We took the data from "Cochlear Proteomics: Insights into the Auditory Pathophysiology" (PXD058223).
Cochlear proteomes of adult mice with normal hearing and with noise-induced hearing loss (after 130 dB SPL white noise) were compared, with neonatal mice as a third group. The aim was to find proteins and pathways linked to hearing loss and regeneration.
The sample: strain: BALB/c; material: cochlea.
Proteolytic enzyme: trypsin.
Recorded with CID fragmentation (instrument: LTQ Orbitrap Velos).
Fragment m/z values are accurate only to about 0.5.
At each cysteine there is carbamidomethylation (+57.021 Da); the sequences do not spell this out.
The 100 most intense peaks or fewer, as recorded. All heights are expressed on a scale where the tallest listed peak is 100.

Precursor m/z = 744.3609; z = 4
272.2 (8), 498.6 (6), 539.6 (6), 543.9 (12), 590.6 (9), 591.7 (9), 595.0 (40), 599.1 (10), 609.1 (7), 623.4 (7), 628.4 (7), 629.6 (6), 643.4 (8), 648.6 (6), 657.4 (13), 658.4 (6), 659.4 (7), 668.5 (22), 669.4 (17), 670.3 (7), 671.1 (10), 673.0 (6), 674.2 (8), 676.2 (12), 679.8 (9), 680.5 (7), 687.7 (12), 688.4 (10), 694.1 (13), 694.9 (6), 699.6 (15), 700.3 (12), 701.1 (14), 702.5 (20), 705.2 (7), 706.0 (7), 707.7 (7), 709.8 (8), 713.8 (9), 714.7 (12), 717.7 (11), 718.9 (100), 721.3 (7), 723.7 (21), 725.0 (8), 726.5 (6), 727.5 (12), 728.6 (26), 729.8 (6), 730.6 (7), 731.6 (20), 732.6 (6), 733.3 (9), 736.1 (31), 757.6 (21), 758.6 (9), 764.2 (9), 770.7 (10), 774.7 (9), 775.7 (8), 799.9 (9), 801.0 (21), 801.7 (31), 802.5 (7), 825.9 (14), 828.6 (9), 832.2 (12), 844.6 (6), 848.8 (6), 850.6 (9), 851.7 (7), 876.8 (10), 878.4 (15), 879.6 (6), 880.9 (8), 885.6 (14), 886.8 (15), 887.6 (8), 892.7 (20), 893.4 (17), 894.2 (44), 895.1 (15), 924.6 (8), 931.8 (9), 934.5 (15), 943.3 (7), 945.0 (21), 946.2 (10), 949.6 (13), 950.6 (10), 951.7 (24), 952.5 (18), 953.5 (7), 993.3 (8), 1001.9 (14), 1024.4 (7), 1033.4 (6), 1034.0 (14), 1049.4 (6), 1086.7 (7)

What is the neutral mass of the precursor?
2973.414 Da. Working: subtract the proton mass 1.00728 from the m/z, then multiply by 4.

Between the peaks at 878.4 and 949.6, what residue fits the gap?
Difference 71.2, in line with alanine (A) (residue mass 71.0).

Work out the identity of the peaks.
878.4 y(7); 949.6 y(8); 543.9 y(9)^2; 713.8 y(12)^2; 757.6 y(13)^2; 801.0 y(14)^2; 894.2 y(15)^2; 951.7 y(16)^2; 595.0 b(10)^2; 731.6 b(12)^2; 880.9 b(15)^2; 945.0 b(16)^2; 657.4 y(11)^2 or a(5); 892.7 y(23)^3 or b(8)-H2O; 879.6 y(7) iso1; 950.6 y(8) iso1

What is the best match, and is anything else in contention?
WLKKEPGAYDWSSIVQHACELEGDR, probability 0.99

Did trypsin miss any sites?
missed=2; after K3 and K4.

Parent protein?
Indolethylamine N-methyltransferase (Inmt, P40936), residues 98 to 122.

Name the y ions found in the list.
y7, y8, y9, y12, y13, y14, y15 and y16.